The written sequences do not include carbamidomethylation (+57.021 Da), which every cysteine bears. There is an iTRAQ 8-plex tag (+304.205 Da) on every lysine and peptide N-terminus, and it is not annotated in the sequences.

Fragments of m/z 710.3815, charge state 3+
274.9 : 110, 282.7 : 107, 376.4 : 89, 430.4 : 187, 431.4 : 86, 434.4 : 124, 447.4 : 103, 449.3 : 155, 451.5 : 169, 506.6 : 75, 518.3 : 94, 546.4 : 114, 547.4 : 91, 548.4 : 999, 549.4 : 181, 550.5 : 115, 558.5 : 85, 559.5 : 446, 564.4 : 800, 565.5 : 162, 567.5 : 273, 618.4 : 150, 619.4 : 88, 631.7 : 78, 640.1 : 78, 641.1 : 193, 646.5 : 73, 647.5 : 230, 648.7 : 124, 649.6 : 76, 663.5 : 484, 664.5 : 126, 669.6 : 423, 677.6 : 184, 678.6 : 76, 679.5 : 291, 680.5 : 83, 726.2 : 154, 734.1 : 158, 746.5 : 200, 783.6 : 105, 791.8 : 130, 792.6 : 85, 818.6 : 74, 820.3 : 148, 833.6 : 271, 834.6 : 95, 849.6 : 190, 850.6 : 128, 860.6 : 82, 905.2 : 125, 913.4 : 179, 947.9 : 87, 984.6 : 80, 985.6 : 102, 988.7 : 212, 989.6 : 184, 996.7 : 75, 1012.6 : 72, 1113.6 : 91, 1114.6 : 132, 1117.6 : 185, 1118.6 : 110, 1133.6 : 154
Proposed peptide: AAAEVNQEYGLDP[Oxidation]K
Match probability: 75%
Other candidates: nothing close
Fragment matches:
m/z 564.4: y(2)
m/z 559.5: b(8)++
m/z 669.6: b(10)++
m/z 679.5: y(3)
m/z 647.5: b(4)
m/z 988.7: b(7)
m/z 746.5: b(5)
m/z 641.1: b(9)++
m/z 849.6: y(5)
m/z 1117.6: b(8)
m/z 451.5: y(1)
m/z 565.5: y(2) M+1
m/z 726.2: b(11)++
m/z 850.6: y(5) M+1
m/z 434.4: y(1)-NH3
m/z 546.4: y(2)-H2O
m/z 1118.6: b(8) M+1
m/z 783.6: b(12)++
m/z 447.4: b(2)
m/z 376.4: b(1)
m/z 792.6: y(4)
m/z 680.5: y(3) M+1
m/z 860.6: b(6)
m/z 1012.6: y(6)

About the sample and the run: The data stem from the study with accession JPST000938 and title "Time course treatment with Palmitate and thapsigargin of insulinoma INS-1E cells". Taxon: Rattus rattus. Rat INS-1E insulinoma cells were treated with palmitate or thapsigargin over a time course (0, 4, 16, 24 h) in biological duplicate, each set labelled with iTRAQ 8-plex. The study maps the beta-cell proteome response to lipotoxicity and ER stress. Proteins digested, iTRAQ 8-plex labelled, pooled, fractionated by liquid chromatography (fractions each run separately), analysed by LC-MS/MS on LTQ Orbitrap Velos. Experimental condition: material: INS-1E insulinoma cells; strain: INS-1E. Digestion was done with trypsin. Which instrument and fragmentation? LTQ Orbitrap Velos and CID. Fragments were measured at unit resolution, so match them within 0.5 m/z.